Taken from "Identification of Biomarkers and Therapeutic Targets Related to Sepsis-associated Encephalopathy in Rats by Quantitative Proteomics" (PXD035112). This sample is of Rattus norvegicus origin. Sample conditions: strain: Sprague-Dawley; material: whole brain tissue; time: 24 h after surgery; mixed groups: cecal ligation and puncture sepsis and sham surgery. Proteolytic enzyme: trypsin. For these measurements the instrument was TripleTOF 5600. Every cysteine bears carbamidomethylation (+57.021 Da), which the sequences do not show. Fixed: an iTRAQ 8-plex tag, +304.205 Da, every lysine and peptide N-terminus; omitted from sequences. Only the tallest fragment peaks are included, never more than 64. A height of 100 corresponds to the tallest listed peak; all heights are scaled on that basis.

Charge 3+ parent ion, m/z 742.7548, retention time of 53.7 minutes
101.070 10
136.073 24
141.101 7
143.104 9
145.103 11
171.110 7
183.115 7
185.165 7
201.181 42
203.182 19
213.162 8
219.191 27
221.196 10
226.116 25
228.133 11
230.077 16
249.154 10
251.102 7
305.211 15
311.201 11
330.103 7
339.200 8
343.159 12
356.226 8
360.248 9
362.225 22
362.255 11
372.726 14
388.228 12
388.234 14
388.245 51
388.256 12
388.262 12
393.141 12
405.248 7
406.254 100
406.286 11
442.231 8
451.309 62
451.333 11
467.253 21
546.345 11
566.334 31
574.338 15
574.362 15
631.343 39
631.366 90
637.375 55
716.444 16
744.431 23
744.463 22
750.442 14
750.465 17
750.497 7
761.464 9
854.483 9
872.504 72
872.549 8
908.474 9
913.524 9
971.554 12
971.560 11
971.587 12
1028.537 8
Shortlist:
1) TPAGLQVLNDYLADK 99%
Mods: only the fixed ones
Molecular formula: C86[13C]14H164N24[15N]2O30
Monoisotopic mass: 2225.2517 Da
Mass error: -4.1 ppm
Intensity explained: 53%
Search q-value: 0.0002
Neutral mass: 2225.243 Da
Fragment assignments:
ion	m/z
imm(Q)	101.07
imm(Y)	136.07
int(GL)	171.11
int(PAG)	226.12
int(QV)	228.13
intact tag	305.21
int(PAGL)	339.20
int(LND)	343.16
b1	406.25
y1	451.31
int(PAGLQ)	467.25
a3	546.35
y2	566.33
b3	574.34
b4	631.37
y3	637.38
b5	744.46
y4	750.47
b6-H2O	854.48
b6	872.50
y5	913.52
b7	971.59
y6	1028.54